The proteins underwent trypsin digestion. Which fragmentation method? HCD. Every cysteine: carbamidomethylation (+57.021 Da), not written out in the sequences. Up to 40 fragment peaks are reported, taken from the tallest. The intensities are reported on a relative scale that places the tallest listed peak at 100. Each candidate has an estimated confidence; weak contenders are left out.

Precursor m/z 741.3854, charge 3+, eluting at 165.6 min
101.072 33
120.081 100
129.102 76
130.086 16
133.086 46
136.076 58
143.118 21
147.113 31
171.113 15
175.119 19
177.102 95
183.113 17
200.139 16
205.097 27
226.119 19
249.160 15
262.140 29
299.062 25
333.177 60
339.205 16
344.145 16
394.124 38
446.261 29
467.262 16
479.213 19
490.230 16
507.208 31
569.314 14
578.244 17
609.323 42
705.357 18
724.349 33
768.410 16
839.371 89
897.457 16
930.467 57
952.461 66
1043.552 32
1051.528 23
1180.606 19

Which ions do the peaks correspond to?
- y1, 147.113
- y2, 262.140
- y3, 333.177
- y4, 446.261
- y5, 609.323
- y6, 724.349
- y7, 839.371
- y8, 952.461
- y9, 1051.528
- b2, 205.097
- b5, 490.230
- b7, 705.357
- b10, 930.467
- b11, 1043.552
- y1-H2O, 129.102
- y1-NH3, 130.086
- a2, 177.102
- internal GL-CO, 143.118
- internal GL, 171.113
- internal PAG, 226.119
- internal PAGL, 339.205
- internal LN[Deamidated]D, 344.145
- internal N[Deamidated]DY, 394.124
- internal PAGLQ, 467.262
- internal LN[Deamidated]DY, 507.208
- imm(Q), 101.072
- imm(F), 120.081
- imm(Y), 136.076

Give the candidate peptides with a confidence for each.
* GFGDLKSPAGLQVLN[Deamidated]DYLADK | very high